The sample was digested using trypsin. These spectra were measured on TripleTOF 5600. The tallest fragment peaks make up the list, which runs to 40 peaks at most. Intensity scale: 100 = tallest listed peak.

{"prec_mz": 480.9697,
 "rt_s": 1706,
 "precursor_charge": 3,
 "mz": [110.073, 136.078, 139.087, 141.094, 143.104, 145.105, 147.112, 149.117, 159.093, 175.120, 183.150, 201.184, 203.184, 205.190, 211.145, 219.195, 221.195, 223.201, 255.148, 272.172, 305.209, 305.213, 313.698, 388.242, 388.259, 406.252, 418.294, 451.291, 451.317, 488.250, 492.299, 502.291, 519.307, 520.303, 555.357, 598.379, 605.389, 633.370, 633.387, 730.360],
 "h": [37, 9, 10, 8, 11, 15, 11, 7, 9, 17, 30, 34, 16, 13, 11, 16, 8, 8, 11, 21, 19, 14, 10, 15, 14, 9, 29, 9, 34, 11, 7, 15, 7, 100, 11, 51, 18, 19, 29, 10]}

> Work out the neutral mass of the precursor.
(m/z − 1.00728) × 3 = 1439.887 Da.

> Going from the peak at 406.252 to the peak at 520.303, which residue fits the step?
Gap: 114.051 | Match: asparagine (N) | Residue mass: 114.043

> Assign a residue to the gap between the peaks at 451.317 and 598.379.
Observed 147.062, residue mass 147.068, matched to phenylalanine (F).

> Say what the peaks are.
y1 +K[iTRAQ8plex] at 451.317; y2 +F at 598.379; b1 +[iTRAQ8plex]-T at 406.252; b2 +N at 520.303; b3 +L at 633.387; b2-H2O at 502.291; a2 at 492.299; a3 at 605.389; tag ion at 305.213

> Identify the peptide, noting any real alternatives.
[iTRAQ8plex]-TNLPIFK[iTRAQ8plex]
Certainty: firm

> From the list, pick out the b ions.
b1, b2 and b3.